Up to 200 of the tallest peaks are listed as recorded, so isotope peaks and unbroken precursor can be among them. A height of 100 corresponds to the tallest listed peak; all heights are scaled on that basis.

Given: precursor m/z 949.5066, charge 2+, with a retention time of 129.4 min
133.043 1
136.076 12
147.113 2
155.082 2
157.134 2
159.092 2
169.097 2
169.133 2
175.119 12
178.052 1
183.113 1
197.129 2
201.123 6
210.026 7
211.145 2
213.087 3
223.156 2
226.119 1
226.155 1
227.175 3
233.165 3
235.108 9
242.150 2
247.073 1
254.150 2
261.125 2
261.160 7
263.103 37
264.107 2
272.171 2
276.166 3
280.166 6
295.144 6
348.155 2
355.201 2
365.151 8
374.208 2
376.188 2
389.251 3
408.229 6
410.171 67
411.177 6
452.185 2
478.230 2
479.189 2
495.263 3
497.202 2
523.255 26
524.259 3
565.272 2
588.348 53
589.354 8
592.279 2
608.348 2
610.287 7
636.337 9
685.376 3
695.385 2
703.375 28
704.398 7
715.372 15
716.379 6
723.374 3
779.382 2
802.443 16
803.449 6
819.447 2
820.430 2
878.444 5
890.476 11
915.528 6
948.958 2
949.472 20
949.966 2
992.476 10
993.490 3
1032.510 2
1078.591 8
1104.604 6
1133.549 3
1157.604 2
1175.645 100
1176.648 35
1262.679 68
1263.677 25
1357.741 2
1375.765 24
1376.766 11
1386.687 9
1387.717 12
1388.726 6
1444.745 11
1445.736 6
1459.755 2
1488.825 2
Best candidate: DFFLLSPYIVN(deam)GAAITR [confident]
PTMs: deamidation on N11
Molecular formula: C90H136N20O25
Interpreted peaks: {"1175.645": "y(11)+", "1262.679": "y(12)+", "410.171": "b(3)+", "588.348": "y(6)+", "263.103": "b(2)+", "1176.648": "y(11)+ iso1", "703.375": "y(7)+", "523.255": "b(4)+", "1263.677": "y(12)+ iso1", "1375.765": "y(13)+", "802.443": "y(8)+", "136.076": "Imm-Y", "175.119": "y(1)+", "1376.766": "y(13)+ iso1", "636.337": "b(5)+", "235.108": "a(2)+", "589.354": "y(6)+ iso1", "1078.591": "y(10)+", "261.160": "int(FL)", "408.229": "int(FFL)", "411.177": "b(3)+ iso1", "295.144": "int(FF)", "915.528": "y(9)+", "201.123": "int(LS)", "803.449": "y(8)+ iso1", "276.166": "y(2)+", "723.374": "b(6)+", "233.165": "int(FL-CO)", "495.263": "a(4)+", "524.259": "b(4)+ iso1", "227.175": "int(LL)", "389.251": "y(3)+", "348.155": "int(SPY)", "820.430": "b(7)+", "1357.741": "y(13)-H2O+", "608.348": "a(5)+", "374.208": "int(PYI)", "264.107": "b(2)+ iso1", "261.125": "int(PY)", "183.113": "int(LS-H2O)"}

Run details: Enzyme used for proteolysis: trypsin. The peptides were measured on Q Exactive.